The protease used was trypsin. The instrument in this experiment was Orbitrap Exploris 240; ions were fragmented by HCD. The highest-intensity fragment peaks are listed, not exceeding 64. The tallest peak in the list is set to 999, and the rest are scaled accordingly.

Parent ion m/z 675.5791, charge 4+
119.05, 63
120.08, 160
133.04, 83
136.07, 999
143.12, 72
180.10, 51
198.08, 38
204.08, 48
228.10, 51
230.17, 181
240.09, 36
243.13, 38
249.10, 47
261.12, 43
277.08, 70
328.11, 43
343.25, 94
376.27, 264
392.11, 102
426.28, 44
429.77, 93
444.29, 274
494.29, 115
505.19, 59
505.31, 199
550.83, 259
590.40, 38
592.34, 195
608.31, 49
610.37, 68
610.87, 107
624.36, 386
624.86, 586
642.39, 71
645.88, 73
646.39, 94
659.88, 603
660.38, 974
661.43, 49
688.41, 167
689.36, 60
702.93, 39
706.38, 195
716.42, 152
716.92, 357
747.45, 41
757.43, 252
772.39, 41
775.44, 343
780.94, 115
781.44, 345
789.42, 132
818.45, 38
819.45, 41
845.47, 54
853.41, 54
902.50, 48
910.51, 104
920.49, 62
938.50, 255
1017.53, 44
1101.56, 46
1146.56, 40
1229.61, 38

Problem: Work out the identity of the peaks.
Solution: imm. F (120.08) | imm. Y (136.07) | whole tag (230.17) | b(1) (343.25) | y(1) (376.27) | int M(ox)ED (392.11) | b(2)-H2O (426.28) | b(2) (444.29) | int IM(ox)ED (505.19) | y(2) (505.31) | y(3) (592.34) | b(4) (688.41) | y(4)-NH3 (689.36) | y(4) (706.38) | a(5) (747.45) | b(5)-H2O (757.43) | b(5) (775.44) | y(5)-CH4SO (789.42) | y(5) (853.41) | y(6)-CH4SO (902.50) | a(6) (910.51) | b(6)-H2O (920.49) | b(6) (938.50) | y(7)-CH4SO (1017.53) | b(7) (1101.56) | y(8)-CH4SO (1146.56)

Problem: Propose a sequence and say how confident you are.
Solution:
* (tmt)-ITPFSYYAGIM(ox)EDIM(ox)NSEK(tmt) (confident)

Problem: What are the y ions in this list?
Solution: y1, y2, y3, y4 and y5.

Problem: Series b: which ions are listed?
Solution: b1, b2, b4, b5, b6 and b7.